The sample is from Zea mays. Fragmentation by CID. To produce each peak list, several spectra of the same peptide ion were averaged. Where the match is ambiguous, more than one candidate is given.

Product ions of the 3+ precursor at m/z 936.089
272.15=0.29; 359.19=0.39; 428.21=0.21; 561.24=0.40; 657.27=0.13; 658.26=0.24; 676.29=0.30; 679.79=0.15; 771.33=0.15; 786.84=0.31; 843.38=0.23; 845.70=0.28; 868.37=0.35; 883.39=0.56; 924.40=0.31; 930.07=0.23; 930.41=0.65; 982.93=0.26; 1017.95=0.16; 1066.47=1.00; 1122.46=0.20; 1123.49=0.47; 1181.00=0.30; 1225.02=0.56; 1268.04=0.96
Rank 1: SAISSDNPADLYDVHVYTSSGDMFSK, probability 99%
Calculated monoisotopic mass: 2805.2440 Da | Share of listed intensity explained: 88% | Backbone bonds with an ion: 14 of 25 | Stretches of unproven order: S1-A2, D10-L11, D13-V14, H15-V16, T18-S19, S20-K26
Fragment annotation: b3+ (272.15), b4+ (359.19), b5-H2O+ (428.21), b6+ (561.24), b7-H2O+ (657.27), b7-NH3+ (658.26), y12++ (679.79), y7+ (771.33), y14++ (786.84), b9+ (843.38), y23+++ (845.70), y15++ (868.37), y24+++ (883.39), b17++ (924.40), prec-H2O+++ (930.07), prec-NH3+++ (930.41), y18++ (1017.95), y19++ (1066.47), y10+ (1122.46), y20++ (1123.49), y21++ (1181.00), y23++ (1268.04)